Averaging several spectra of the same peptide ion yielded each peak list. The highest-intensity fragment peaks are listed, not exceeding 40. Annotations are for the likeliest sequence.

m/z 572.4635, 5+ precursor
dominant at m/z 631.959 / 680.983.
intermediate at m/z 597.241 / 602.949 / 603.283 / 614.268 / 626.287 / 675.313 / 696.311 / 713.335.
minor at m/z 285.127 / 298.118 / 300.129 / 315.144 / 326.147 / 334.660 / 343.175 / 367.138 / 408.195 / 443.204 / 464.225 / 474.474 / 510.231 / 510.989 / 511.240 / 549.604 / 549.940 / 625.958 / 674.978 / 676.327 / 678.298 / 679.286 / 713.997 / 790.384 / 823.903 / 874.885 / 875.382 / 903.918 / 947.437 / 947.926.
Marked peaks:
- 298.118: b2-17
- 300.129: int(QGN)
- 315.144: b2
- 443.204: b3
- 464.225: y7(2+)
- 597.241: b5-17
- 614.268: b5
- 696.311: b6-17
- 713.335: b6
- 790.384: y6
- 823.903: y13-18(2+)
- 947.437: b8
- 947.926: y15-17(2+)
Possible identities:
  WQQGNVFSC(cam)SVM(cam)HEALHNHYTQK | 0.80
  WQQGNVFSC(cam)SVMH(cam)EALHNHYTQK | 0.10
  other | 0.10

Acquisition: The experiment used HCD for fragmentation.